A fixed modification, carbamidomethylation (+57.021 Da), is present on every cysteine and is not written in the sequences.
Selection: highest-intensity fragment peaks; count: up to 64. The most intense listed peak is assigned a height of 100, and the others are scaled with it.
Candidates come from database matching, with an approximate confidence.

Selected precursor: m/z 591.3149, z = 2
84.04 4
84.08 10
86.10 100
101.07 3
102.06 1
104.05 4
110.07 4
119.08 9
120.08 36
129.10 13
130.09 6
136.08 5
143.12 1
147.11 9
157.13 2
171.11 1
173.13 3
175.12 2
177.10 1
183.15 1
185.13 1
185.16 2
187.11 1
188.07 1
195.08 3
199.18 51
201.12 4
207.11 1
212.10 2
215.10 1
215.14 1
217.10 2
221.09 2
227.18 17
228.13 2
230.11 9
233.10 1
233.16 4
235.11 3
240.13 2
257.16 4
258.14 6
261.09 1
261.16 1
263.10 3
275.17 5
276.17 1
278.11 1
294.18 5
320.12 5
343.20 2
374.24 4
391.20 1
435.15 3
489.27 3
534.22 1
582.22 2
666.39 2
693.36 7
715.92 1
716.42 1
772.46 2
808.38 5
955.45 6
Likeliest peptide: LLFDGFDVQK
ID confidence: confident, 99%
Precursor mass error: +2.0 ppm
Bond coverage: 7 of 9
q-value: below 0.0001
Observed mass: 1180.615 Da
Residues whose order the peaks leave open: G5-F6
Fragment matches:
  84.04 imm(Q-NH3)
  84.08 imm(K-NH3)
  86.10 imm(L/I)
  101.07 imm(Q)
  120.08 imm(F)
  129.10 y1-H2O
  130.09 y1-NH3
  147.11 y1
  187.11 internal DV-CO
  199.18 a2
  215.10 internal DV
  227.18 b2
  228.13 internal VQ
  233.16 internal LF-CO
  235.11 internal FD-CO
  257.16 y2-H2O
  258.14 y2-NH3
  261.16 internal LF
  263.10 internal FD
  275.17 y2
  320.12 internal FDG
  374.24 b3
  435.15 internal DGFD
  489.27 b4
  693.36 b6
  808.38 b7
  955.45 y8

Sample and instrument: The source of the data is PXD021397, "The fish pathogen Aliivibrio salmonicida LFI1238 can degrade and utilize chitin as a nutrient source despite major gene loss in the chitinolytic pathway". The sample derives from Aliivibrio salmonicida LFI1238. The sample: strain: LFI1238; medium: minimal medium with 1% beta-chitin as sole carbon source; time: mid-exponential phase. Digested with trypsin. Recorded with HCD fragmentation (instrument: Q Exactive).